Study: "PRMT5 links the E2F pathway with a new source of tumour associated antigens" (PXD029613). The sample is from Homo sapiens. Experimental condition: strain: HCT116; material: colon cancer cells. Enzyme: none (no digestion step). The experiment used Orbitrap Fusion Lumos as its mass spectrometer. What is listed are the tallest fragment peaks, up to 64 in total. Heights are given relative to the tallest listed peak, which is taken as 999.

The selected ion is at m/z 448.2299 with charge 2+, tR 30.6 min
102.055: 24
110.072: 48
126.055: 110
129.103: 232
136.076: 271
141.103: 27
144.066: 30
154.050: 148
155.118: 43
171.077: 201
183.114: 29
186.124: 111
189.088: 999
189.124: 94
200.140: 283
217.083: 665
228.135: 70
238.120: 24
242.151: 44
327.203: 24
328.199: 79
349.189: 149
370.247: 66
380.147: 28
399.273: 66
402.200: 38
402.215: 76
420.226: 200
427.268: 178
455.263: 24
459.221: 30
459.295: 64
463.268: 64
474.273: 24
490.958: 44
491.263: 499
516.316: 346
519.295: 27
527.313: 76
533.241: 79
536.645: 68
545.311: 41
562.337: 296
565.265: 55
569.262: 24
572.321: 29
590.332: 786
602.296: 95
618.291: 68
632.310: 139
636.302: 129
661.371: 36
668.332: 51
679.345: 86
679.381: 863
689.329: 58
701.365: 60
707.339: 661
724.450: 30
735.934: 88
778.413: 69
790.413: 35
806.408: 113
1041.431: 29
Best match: SEYGKAAVA
ID confidence: 99%
Other possibilities: nothing close
Chemical formula: C39H62N10O14 | Calculated mass: 894.4447 Da | Explained intensity: 58% | Bond coverage: 7 of 8 | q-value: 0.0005 | Protein: Gamma-soluble NSF attachment protein (NAPG, Q99747) | Protein's organism: Homo sapiens | Neutral mass: 894.445 Da | Order not shown by the fragments: S1-E2
Explained peaks:
189.088  a2
679.381  y7
217.083  b2
707.339  b7
516.316  y6
200.140  internal KA
136.076  imm(Y)
420.226  internal YGKA
349.189  internal YGK
636.302  b6
806.408  b8
186.124  internal GK
189.124  y2
679.345  a7
328.199  internal GKAA
778.413  a8
618.291  b6-H2O
370.247  internal KAAV
459.295  y5
689.329  b7-H2O
565.265  b5
242.151  y3-H2O
790.413  y8-H2O
380.147  b3
102.055  imm(E)